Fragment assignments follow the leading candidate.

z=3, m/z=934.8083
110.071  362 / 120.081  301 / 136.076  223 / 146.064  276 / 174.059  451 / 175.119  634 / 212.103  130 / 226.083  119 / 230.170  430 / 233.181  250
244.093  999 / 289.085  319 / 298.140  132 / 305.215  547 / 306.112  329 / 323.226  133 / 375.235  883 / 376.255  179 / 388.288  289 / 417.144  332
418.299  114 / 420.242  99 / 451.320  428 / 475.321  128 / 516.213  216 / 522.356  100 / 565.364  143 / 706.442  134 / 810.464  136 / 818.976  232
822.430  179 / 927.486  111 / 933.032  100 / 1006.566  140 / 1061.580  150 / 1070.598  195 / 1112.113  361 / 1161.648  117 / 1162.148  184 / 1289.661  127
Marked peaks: 175.119 is y1; 375.235 is y3; 818.976 is y11++; 933.032 is y13++; 1006.566 is y14++; 1070.598 is y15++; 174.059 is b1; 289.085 is b2; 417.144 is b3; 516.213 is b4; 810.464 is y11-NH3++; 146.064 is a1; 244.093 is DQ internal; 120.081 is Imm-F; 305.215 is tag ion
Proposed sequence: (+42.01)-MDQVM(+15.99)QFVEPSRQFVK(+304.21)DSIR
Match confidence: 99%
Other candidates: none
Calculated monoisotopic mass: 2801.4165 Da
Explained intensity: 54%
Bond coverage: 10 of 19
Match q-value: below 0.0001
Protein: Protein transport protein Sec61 subunit gamma (SEC61G, P60059)
Neutral mass: 2801.403 Da
Residues whose order the peaks leave open: V8-E9, P10-D17, S18-I19

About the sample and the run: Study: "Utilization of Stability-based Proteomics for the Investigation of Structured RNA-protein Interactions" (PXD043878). Sample from Homo sapiens. The sample: strain: LNCaP; material: nuclear lysate. Protease for the digest: trypsin. For these measurements the instrument was Orbitrap Exploris 480 and fragmentation was done by HCD.